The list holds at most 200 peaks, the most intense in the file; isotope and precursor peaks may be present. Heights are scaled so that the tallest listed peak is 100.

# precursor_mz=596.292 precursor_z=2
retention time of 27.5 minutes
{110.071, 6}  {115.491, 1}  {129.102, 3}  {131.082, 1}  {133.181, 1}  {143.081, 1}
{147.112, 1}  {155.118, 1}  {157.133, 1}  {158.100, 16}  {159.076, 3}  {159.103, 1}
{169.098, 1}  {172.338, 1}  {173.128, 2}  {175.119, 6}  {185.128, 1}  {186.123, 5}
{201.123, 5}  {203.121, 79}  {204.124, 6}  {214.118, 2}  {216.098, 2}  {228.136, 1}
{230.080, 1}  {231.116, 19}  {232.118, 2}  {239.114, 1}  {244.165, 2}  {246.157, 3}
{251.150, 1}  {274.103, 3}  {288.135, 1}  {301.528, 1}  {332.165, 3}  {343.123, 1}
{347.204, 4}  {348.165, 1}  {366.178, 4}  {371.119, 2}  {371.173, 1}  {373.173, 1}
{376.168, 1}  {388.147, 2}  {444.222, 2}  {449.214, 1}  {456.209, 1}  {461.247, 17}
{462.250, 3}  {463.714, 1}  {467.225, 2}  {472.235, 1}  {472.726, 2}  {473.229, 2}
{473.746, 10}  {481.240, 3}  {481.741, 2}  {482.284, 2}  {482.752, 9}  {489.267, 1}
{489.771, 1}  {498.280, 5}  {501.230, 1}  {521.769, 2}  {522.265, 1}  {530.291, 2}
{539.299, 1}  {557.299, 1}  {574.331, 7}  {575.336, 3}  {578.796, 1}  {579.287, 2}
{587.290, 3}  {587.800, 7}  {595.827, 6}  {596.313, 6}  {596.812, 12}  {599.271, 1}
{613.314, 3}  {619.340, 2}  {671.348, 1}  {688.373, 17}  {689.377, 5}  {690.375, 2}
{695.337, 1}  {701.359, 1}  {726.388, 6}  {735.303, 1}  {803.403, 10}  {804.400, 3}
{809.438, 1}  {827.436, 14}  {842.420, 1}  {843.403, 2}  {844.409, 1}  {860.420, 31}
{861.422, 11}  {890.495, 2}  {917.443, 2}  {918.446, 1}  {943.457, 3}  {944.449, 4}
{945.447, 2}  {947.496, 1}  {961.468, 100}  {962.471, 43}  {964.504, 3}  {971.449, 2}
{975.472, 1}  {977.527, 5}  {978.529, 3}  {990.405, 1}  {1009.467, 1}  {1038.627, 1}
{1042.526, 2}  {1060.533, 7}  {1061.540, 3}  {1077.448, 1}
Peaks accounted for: 961.47 (y9), 203.12 (a2), 962.47 (y9 isotope), 860.42 (y8), 231.12 (b2), 688.37 (y6), 461.25 (y4), 861.42 (y8 isotope), 803.40 (y7), 1060.53 (y10), 574.33 (y5), 204.12 (a2 isotope), 175.12 (y1), 201.12 (int. VT), 689.38 (y6 isotope), 347.20 (y3), 944.45 (y9-17), 587.29 (precursor-18^2+), 462.25 (y4 isotope), 943.46 (y9-18), 274.10 (int. TGD), 332.17 (b3), 804.40 (y7 isotope), 1061.54 (y10 isotope), 246.16 (y2), 159.08 (int. TG), 481.24 (y9^2+), 575.34 (y5 isotope), 472.73 (y9-17^2+), 690.38 (y6 2nd isotope), 388.15 (int. TGDN), 473.23 (y9-17^2+ isotope), 843.40 (y8-17), 1042.53 (y10-18), 173.13 (int. VT-28), 521.77 (y10-18^2+), 945.45 (y9-17 isotope), 444.22 (y4-17), 216.10 (int. NT), 232.12 (b2 isotope), 481.74 (y9^2+ isotope), 131.08 (int. TG-28), 472.24 (y9-18^2+), 557.30 (y5-17), 671.35 (y6-17), 842.42 (y8-18), 371.17 (b4-18), 230.08 (int. DN), 228.14 (int. NI), 844.41 (y8-17 isotope), 373.17 (int. VTGD)
Top candidate: MVTGDNINTAR
Certainty: 0.99
Next best: none close
Molecular formula: C47H82N16O18S
Theoretical neutral mass: 1190.5714 Da
Intensity explained: 71%
Cleavages seen: 10 of 10
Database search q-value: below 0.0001
Precursor neutral mass: 1190.569 Da
Order taken from the database: none

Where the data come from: organism=Homo sapiens. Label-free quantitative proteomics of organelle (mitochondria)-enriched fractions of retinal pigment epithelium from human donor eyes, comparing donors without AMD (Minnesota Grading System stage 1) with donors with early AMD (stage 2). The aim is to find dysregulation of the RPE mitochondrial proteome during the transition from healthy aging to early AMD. The sample: material: retinal pigment epithelium, organelle-enriched fraction; clinical group: no AMD (Minnesota Grading System stage 1). Proteins were digested with trypsin. Instrument | Orbitrap Fusion Lumos.